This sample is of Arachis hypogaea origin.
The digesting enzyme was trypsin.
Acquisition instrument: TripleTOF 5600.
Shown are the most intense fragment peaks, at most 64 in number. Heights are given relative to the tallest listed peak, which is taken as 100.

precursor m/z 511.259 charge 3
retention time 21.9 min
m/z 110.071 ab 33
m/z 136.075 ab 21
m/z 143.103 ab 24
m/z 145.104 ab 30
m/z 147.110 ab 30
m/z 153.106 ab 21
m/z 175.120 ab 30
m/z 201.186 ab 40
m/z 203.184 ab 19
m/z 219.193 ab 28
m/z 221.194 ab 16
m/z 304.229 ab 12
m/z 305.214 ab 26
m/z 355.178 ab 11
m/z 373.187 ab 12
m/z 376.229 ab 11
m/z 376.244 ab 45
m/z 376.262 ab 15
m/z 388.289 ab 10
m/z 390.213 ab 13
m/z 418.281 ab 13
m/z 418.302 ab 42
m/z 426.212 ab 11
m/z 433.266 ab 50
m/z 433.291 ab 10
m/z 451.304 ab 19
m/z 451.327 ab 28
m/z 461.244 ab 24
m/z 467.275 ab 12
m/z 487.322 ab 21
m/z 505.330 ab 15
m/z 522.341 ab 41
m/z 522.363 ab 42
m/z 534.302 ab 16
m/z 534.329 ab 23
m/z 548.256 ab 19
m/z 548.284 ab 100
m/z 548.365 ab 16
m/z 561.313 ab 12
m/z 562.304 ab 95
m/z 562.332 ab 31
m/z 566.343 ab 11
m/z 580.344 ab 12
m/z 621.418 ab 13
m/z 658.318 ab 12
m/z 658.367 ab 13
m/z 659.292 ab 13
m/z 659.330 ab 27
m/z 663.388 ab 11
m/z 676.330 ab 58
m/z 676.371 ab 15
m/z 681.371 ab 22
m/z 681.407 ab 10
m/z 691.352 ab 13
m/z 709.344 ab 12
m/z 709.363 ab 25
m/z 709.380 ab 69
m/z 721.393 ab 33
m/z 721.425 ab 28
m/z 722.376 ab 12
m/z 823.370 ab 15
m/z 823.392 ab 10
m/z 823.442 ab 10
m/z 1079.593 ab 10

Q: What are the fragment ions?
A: y1 175.120; y3-NH3 373.187; b1 376.244; y3 390.213; b2 433.266; y4 461.244; a3 534.329; y5 548.284; b3 562.304; y6-H2O 658.318; y6-NH3 659.292; y6 676.330; b4-H2O 691.352; b4 709.380; y7 823.392

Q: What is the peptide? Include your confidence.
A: [+304.2054]-AGEFFQSAQSR [99%]

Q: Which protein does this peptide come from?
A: V-type proton ATPase subunit a (Ahy_B03g068060, A0A445A8H3), residues 143 to 153; number of other genes with the same peptide: 1.

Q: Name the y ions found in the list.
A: y1, y3, y4, y5, y6 and y7.